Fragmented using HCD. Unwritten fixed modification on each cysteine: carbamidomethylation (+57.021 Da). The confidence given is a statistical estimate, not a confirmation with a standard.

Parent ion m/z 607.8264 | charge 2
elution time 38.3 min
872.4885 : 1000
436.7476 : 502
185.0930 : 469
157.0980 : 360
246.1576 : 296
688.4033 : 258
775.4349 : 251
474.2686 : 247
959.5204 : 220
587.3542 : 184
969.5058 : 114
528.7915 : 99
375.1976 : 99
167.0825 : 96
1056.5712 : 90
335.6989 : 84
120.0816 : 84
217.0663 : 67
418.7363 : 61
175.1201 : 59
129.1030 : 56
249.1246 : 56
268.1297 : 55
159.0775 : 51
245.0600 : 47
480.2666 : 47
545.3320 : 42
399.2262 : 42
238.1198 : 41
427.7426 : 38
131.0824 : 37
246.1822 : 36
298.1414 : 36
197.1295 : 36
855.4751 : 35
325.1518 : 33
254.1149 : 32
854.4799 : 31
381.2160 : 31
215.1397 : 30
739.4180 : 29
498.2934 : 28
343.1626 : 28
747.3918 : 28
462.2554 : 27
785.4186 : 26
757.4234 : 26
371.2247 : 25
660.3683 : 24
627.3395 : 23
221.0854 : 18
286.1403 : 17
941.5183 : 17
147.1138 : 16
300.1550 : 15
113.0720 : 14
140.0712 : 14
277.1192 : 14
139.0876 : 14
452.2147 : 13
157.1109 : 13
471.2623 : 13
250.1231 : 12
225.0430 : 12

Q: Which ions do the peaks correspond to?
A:
mz,ion
175.12,y1+ +R
246.16,y2+ +A
375.20,y3+ +E
474.27,y4+ +V
587.35,y5+ +L
688.40,y6+ +T
775.43,y7+ +S
872.49,y8+ +P
436.75,y8++
959.52,y9+ +S
480.27,y9++
1056.57,y10+ +P
528.79,y10++
159.08,b2+ +AS
343.16,b4+ +PS
157.11,y1-H2O+
335.70,y6-H2O++
757.42,y7-H2O+
854.48,y8-H2O+
427.74,y8-H2O++
941.52,y9-H2O+
471.26,y9-H2O++
238.12,b3-H2O+
325.15,b4-H2O+
131.08,a2+
157.10,internal SP-CO
167.08,internal SP-H2O
185.09,internal SP
197.13,internal TL-H2O
215.14,internal TL
268.13,internal PST-H2O
286.14,internal PST
300.16,internal VEA
399.23,internal PSTL
498.29,internal PSTLV
627.34,internal PSTLVE

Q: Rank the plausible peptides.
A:
1. ASPSPSTLVEAR, 99%

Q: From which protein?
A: Brevican core protein (BCAN, Q96GW7), residues 552 to 563.

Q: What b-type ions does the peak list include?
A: b2 and b4.